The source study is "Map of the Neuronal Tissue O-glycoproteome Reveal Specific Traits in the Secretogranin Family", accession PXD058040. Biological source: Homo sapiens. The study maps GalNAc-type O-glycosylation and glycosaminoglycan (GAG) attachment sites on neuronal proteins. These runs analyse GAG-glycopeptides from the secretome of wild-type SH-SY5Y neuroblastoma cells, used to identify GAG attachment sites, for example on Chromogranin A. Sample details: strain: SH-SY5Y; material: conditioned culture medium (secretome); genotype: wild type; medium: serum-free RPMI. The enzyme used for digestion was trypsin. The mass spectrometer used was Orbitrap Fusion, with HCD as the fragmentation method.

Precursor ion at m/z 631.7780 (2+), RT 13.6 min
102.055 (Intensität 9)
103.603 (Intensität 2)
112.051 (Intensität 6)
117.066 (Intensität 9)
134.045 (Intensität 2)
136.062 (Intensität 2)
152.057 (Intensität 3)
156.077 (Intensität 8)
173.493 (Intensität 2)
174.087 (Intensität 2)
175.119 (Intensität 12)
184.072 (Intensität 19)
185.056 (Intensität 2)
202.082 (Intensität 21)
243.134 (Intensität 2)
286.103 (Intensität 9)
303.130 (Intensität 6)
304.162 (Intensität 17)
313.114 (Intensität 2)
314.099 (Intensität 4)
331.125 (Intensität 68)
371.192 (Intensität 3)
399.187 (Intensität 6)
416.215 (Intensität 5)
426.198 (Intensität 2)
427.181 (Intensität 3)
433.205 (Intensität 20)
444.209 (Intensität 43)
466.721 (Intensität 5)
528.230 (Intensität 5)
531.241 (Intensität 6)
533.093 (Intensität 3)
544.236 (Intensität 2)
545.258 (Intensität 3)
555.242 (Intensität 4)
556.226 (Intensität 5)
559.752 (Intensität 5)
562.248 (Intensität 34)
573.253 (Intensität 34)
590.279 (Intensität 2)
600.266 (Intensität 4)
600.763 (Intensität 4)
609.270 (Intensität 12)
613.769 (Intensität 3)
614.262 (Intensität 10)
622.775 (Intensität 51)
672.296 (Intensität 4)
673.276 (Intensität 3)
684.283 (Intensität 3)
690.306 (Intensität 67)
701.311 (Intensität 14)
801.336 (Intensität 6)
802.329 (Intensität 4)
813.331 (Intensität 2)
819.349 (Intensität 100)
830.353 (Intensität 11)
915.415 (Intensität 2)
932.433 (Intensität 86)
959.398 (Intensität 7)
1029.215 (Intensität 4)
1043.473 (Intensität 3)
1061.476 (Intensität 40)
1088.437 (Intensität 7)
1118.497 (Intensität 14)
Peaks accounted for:
102.055 → imm. E
117.066 → a1
174.087 → a2
175.119 → y1
184.072 → b2-H2O
202.082 → b2
243.134 → internal EL
303.130 → a3
304.162 → y2
313.114 → b3-H2O
331.125 → b3
371.192 → internal LEQ
416.215 → a4
426.198 → b4-H2O
433.205 → y3
444.209 → b4
466.721 → y7 2+
531.241 → y8 2+
544.236 → y4-H2O
545.258 → a5
555.242 → b5-H2O
559.752 → y9 2+
562.248 → y4
573.253 → b5
622.775 → prec-H2O 2+
672.296 → y5-H2O
673.276 → y5-NH3
684.283 → b6-NH3
690.306 → y5
701.311 → b6
801.336 → y6-H2O
802.329 → y6-NH3
813.331 → b7-NH3
819.349 → y6
830.353 → b7
915.415 → y7-NH3
932.433 → y7
959.398 → b8
1043.473 → y8-H2O
1061.476 → y8
1088.437 → b9
1118.497 → y9
Top hit: [Carbamidomethyl]-SGELEQEEER [0.70]